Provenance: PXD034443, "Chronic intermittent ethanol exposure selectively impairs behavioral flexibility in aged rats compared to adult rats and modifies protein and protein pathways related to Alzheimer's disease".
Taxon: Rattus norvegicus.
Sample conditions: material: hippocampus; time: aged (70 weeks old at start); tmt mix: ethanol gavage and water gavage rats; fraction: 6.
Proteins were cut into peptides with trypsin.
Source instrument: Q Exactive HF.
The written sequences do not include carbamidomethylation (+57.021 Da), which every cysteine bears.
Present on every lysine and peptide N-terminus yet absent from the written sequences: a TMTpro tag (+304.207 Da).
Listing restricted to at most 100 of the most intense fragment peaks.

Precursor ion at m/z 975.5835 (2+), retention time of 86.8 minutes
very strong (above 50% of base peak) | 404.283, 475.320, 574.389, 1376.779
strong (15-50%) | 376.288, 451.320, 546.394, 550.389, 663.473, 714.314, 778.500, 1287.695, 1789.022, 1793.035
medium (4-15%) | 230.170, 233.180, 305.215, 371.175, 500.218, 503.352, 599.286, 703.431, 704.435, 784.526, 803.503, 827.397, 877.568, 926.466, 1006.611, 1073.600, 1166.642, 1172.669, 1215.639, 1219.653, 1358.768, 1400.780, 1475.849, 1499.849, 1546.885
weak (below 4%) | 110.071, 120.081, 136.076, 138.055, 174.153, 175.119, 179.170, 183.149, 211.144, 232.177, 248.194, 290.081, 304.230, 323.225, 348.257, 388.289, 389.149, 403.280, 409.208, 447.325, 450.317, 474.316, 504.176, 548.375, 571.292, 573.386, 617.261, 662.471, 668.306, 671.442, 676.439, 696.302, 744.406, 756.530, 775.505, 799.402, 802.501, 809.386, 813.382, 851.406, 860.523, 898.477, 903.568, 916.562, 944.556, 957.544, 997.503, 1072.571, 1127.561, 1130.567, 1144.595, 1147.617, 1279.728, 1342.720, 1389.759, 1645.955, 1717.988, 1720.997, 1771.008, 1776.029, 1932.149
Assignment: VAVPLCEVDLVK - 99%
PTMs: only the fixed ones
Monoisotopic mass: 1949.1517 Da
Precursor error: +0.4 ppm
Precursor neutral mass: 1949.152 Da
Residues the ladder does not order: none
Ion assignments: 183.149 [int(PL-CO)] | 211.144 [int(PL)] | 290.081 [int(CE)] | 305.215 [cleaved tag] | 371.175 [int(PLC)] | 376.288 [a1] | 389.149 [int(CEV)] | 404.283 [b1] | 447.325 [a2] | 451.320 [y1] | 475.320 [b2] | 500.218 [int(PLCE)] | 504.176 [int(CEVD)] | 546.394 [a3] | 550.389 [y2] | 574.389 [b3] | 599.286 [int(PLCEV)] | 663.473 [y3] | 671.442 [b4] | 714.314 [int(PLCEVD)] | 756.530 [a5] | 778.500 [y4] | 784.526 [b5] | 877.568 [y5] | 916.562 [a6] | 944.556 [b6] | 1006.611 [y6] | 1073.600 [b7] | 1166.642 [y7] | 1172.669 [b8] | 1279.728 [y8] | 1287.695 [b9] | 1358.768 [y9-H2O] | 1376.779 [y9] | 1400.780 [b10] | 1475.849 [y10] | 1499.849 [b11] | 1546.885 [y11]